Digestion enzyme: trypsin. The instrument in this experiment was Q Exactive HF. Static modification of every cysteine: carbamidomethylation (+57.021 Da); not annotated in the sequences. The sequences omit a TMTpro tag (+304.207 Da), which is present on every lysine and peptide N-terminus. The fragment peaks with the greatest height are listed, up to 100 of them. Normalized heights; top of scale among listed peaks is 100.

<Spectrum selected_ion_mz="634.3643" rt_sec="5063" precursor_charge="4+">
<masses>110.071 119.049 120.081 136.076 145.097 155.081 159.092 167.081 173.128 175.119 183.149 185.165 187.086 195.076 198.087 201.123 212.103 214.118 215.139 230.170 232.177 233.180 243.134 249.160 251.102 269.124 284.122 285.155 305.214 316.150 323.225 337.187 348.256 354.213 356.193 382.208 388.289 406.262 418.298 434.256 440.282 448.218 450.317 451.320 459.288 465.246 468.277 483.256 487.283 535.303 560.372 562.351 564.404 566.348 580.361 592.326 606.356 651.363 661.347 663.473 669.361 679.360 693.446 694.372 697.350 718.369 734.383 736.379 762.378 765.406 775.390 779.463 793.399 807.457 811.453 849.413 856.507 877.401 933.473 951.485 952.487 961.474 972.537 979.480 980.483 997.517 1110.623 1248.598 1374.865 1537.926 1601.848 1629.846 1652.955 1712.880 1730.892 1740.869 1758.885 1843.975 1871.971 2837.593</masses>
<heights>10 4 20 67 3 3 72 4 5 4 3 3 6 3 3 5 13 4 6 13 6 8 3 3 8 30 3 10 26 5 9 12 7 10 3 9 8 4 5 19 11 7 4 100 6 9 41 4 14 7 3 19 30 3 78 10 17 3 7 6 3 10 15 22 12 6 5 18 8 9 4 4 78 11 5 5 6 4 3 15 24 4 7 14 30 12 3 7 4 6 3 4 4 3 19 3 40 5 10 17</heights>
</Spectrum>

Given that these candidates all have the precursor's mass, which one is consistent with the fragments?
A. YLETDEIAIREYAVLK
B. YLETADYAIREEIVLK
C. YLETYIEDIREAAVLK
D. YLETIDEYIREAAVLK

Option B: YLETADYAIREEIVLK.

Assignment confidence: secure
Peak identities: 451.320 = y1, 564.404 = y2, 663.473 = y3, 1374.865 = y9, 1537.926 = y10, 1652.955 = y11, 468.277 = b1, 811.453 = b4, 997.517 = b6, 1629.846 = b11, 1758.885 = b12, 1871.971 = b13, 1740.869 = b12-H2O, 440.282 = a1, 1601.848 = a11, 1730.892 = a12, 1843.975 = a13, 136.076 = Imm-Y, 305.214 = intact tag